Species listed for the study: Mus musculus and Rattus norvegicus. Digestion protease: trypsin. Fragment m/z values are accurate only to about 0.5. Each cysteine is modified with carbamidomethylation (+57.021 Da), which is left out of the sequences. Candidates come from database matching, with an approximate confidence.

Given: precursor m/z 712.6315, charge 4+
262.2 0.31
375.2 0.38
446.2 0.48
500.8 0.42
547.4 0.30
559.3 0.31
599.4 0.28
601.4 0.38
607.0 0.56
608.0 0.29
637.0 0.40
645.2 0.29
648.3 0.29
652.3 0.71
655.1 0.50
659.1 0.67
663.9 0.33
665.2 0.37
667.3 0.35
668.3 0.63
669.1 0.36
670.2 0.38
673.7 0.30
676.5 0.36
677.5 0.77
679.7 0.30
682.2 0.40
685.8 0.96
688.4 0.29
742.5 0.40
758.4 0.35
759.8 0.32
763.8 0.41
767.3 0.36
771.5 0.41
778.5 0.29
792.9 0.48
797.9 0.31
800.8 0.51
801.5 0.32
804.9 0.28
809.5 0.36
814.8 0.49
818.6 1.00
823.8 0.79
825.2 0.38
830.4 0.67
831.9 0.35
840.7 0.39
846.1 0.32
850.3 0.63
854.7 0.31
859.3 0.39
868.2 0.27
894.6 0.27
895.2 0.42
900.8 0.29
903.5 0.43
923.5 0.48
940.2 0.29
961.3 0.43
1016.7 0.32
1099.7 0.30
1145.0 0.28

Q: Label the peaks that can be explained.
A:
| m/z | ion |
|---|---|
| 262.2 | y2 |
| 375.2 | y3 |
| 446.2 | y4 |
| 500.8 | b9 2+ |
| 559.3 | y5 |
| 607.0 | b11 2+ |
| 645.2 | y13 2+ |
| 688.4 | y6 |
| 818.6 | y16 2+ |
| 823.8 | b15 2+ |
| 895.2 | b17 2+ |
| 903.5 | y8 |
| 923.5 | b18 2+ |
| 1016.7 | y20 2+ or b20 2+ |
| 1099.7 | b10 |
| 1145.0 | b22 2+ |

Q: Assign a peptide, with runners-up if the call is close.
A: AEMDVRNAIVLFSLSAAGVSQELAISR - secure